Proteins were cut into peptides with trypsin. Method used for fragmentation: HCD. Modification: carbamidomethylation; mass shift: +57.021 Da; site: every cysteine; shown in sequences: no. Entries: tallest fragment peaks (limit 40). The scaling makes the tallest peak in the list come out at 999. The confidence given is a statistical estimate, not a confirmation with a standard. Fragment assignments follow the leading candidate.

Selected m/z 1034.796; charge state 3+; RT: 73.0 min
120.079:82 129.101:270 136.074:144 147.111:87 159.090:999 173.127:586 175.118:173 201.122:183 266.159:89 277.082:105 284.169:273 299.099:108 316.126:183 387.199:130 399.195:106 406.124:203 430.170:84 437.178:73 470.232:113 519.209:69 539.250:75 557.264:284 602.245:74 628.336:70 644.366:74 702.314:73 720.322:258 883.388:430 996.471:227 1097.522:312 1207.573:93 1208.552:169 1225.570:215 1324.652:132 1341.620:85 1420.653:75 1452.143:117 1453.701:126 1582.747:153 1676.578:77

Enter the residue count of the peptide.
It has 26 residues.

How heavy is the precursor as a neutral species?
3101.366 Da, obtained as 3 × (m/z − 1.00728).

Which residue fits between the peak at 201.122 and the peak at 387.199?
Observed difference: 186.077. Matching residue: tryptophan (W). Residue mass: 186.079.

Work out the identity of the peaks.
m/z 147.111: y(1)
m/z 284.169: y(2)
m/z 399.195: y(3)
m/z 470.232: y(4)
m/z 557.264: y(5)
m/z 720.322: y(6)
m/z 883.388: y(7)
m/z 996.471: y(8)
m/z 1097.522: y(9)
m/z 1225.570: y(10)
m/z 1324.652: y(11)
m/z 1453.701: y(12)
m/z 1582.747: y(13)
m/z 1208.552: y(20)^2
m/z 201.122: b(2)
m/z 387.199: b(3)
m/z 129.101: y(1)-H2O
m/z 266.159: y(2)-H2O
m/z 539.250: y(5)-H2O
m/z 702.314: y(6)-H2O
m/z 1207.573: y(10)-H2O
m/z 173.127: a(2)
m/z 277.082: internal-M(+15.99)E
m/z 316.126: internal-WE
m/z 406.124: internal-M(+15.99)EE
m/z 430.170: internal-WEN
m/z 519.209: internal-EELM(+15.99)
m/z 136.074: Imm-Y
m/z 159.090: Imm-W

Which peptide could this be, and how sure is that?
{"SIWENGDSLEELM(+15.99)EEVQTLYYSADHK": "probable, 90%"}

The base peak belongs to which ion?
m/z 159.090, ion Imm-W, the immonium ion of tryptophan.

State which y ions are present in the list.
y1, y2, y3, y4, y5, y6, y7, y8, y9, y10, y11, y12, y13 and y20.

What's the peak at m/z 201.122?
Ion: b(2). m/z: 201.122. Corresponds to the first 2 residues (SI), charge 1+.

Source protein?
Influenza virus NS1A-binding protein (IVNS1ABP, Q9Y6Y0), residues 205 to 230.